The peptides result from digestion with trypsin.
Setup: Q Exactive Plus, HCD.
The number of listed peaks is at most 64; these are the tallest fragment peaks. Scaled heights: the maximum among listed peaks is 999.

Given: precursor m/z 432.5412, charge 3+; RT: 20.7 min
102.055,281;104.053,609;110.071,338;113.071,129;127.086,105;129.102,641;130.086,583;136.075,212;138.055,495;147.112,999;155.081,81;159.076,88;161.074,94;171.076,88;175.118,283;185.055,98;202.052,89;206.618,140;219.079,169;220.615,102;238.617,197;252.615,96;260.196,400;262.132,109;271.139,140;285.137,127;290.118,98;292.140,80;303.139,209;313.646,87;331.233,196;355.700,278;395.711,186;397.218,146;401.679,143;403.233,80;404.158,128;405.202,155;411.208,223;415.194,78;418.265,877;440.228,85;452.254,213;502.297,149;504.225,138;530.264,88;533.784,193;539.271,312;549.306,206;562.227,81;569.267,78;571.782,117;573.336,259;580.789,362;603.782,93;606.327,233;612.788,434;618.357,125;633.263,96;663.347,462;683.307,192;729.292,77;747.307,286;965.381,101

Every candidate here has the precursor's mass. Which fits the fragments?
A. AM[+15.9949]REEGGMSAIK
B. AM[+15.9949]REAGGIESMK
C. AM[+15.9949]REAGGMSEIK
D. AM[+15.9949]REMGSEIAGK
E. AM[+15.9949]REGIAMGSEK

AM[+15.9949]REEGGMSAIK, choice A. b and y ions matched to peaks: 15 for A, 6 for B, 7 for C, 6 for D and 6 for E.

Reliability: confident, 99%
Peak annotations: y1 (147.112), y2 (260.196), y3 (331.233), y4 (418.265), y5 (549.306), y6 (606.327), y7 (663.347), y10²⁺ (539.271), y11²⁺ (612.788), b2 (219.079), b4 (504.225), b4²⁺ (252.615), b5 (633.263), b7 (747.307), b9 (965.381), y1-H2O (129.102), y1-NH3 (130.086), y10-H2O²⁺ (530.264), y11-CH4SO²⁺ (580.789), y11-H2O²⁺ (603.782), b2-CH4SO (155.081), b5-CH4SO (569.267), b7-CH4SO (683.307), b7-H2O (729.292), parent-CH4SO³⁺ (411.208), int SA (159.076), int MSA (290.118), int REE (415.194), int M[+15.9949]REE (562.227), imm(E) (102.055), imm(M) (104.053)